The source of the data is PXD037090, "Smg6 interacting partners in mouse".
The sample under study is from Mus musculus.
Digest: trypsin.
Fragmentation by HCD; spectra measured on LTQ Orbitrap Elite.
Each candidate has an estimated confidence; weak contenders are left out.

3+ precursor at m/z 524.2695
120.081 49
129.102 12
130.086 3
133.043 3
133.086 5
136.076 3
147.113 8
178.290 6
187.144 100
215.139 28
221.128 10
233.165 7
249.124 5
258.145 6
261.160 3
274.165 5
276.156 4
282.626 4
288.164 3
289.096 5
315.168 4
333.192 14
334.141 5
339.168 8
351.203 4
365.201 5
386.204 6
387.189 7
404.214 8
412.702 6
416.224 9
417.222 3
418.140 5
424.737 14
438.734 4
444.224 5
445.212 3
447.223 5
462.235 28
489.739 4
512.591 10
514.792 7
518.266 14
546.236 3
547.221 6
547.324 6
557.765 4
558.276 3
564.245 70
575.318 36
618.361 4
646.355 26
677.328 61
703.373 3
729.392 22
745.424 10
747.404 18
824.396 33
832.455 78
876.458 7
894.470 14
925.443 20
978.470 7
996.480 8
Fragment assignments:
| m/z | ion |
|---|---|
| 147.113 | y1 |
| 276.156 | y2 |
| 404.214 | y3 |
| 564.245 | y4 |
| 282.626 | y4²⁺ |
| 677.328 | y5 |
| 339.168 | y5²⁺ |
| 824.396 | y6 |
| 412.702 | y6²⁺ |
| 925.443 | y7 |
| 996.480 | y8 |
| 315.168 | b3 |
| 462.235 | b4 |
| 575.318 | b5 |
| 288.164 | b5²⁺ |
| 646.355 | b6 |
| 747.404 | b7 |
| 894.470 | b8 |
| 129.102 | y1-H2O |
| 130.086 | y1-NH3 |
| 258.145 | y2-H2O |
| 386.204 | y3-H2O |
| 387.189 | y3-NH3 |
| 546.236 | y4-H2O |
| 547.221 | y4-NH3 |
| 978.470 | y8-H2O |
| 489.739 | y8-H2O²⁺ |
| 444.224 | b4-H2O |
| 445.212 | b4-NH3 |
| 729.392 | b7-H2O |
| 365.201 | b7-H2O²⁺ |
| 876.458 | b8-H2O |
| 438.734 | b8-H2O²⁺ |
| 547.324 | a5 |
| 618.361 | a6 |
| 518.266 | p-H2O³⁺ |
| 221.128 | internal TF-CO |
| 233.165 | internal FI-CO |
| 249.124 | internal TF |
| 261.160 | internal FI |
| 289.096 | internal C(+57.02)Q |
| 334.141 | internal ADF |
| 418.140 | internal C(+57.02)QE |
| 447.223 | internal ADFI |
| 120.081 | F immonium |
| 133.043 | C(cam) immonium |
Possible identities:
1. KADFIATFLC(+57.02)QEK [0.99]
Mods: carbamidomethylation on C10
Chemical formula: C71H111N17O21S
Monoisotopic mass: 1569.7861 Da
Precursor error: +0.4 ppm
Intensity explained: 65%
Protein: ATP-dependent RNA helicase DDX4 (Ddx4, Q61496)
Protein positions: 525-537
Protein's organism: Mus musculus